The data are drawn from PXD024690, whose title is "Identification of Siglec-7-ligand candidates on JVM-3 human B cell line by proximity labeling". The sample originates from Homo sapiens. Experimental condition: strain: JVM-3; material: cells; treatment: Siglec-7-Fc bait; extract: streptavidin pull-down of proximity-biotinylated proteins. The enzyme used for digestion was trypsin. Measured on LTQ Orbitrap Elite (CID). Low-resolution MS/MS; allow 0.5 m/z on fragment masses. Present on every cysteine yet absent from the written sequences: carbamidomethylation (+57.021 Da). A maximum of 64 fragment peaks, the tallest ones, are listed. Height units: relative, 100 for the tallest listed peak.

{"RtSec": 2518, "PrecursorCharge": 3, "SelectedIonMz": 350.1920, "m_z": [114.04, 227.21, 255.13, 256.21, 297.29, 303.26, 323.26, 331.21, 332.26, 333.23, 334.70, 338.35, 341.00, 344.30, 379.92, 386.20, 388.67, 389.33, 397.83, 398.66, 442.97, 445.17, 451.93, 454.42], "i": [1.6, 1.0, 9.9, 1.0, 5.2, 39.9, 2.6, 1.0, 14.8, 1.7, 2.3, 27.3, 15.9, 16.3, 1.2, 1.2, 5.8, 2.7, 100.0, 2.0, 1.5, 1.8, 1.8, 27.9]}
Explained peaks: 255.13: b2; 303.26: y7(3+); 323.26: y5-H2O(2+); 332.26: y5(2+); 344.30: prec-H2O(3+); 388.67: y6-H2O(2+); 397.83: y6(2+); 454.42: y7(2+)
ID: [Formyl]-ILMEHIHK 85% or anything else 15%
Calculated mass: 1047.5535 Da
Error: +0.6 ppm
Matched intensity: 76%
Bonds covered: 3 of 7
Organism: Homo sapiens
Measured neutral mass: 1047.554 Da
Residues whose order the peaks leave open: E4-K8